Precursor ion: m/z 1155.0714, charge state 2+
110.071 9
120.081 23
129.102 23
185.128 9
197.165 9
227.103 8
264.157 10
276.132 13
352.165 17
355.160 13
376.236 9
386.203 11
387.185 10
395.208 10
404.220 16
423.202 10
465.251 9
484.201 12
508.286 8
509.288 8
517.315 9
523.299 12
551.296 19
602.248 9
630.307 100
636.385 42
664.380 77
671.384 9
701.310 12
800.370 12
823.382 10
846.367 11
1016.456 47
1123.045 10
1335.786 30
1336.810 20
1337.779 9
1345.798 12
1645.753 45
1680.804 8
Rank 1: KAGFFLPPDEYVVTDPEQEK
Probability correct: 0.90
Elemental formula: C107H157N23O34 | Monoisotopic mass: 2308.1263 Da | Precursor error: +0.8 ppm | Explained intensity: 64% | Cleavages seen: 3 of 19 | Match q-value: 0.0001 | Organism: Homo sapiens | Stretches of unproven order: K1-F5, P7-D15, P16-K20
Fragment assignments: 630.307 -> y5, 664.380 -> b6, 1645.753 -> y14, 636.385 -> a6, 129.102 -> y1-18, 120.081 -> imm. F, 551.296 -> b5, 352.165 -> internal GFF, 355.160 -> internal PEQ, 276.132 -> internal AGF, 701.310 -> internal PPDEYV, 484.201 -> internal PEQE, 523.299 -> a5, 386.203 -> y3-18, 423.202 -> internal AGFF, 387.185 -> y3-17, 823.382 -> y14(2+), 465.251 -> internal GFFL, 602.248 -> internal PPDEY, 227.103 -> internal PE

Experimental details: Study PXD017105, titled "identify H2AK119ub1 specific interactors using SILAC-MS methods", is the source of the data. Species: Homo sapiens. Sample details: strain: HEK293T; material: nuclear extract pull-down; extract: mononucleosome pull-down, in-gel digest; bait: H2AK119ub1 mononucleosome and unmodified H2A mononucleosome mixed. Peptides were generated by digestion with trypsin. The fragmentation method was HCD, and the measurements were made on Q Exactive.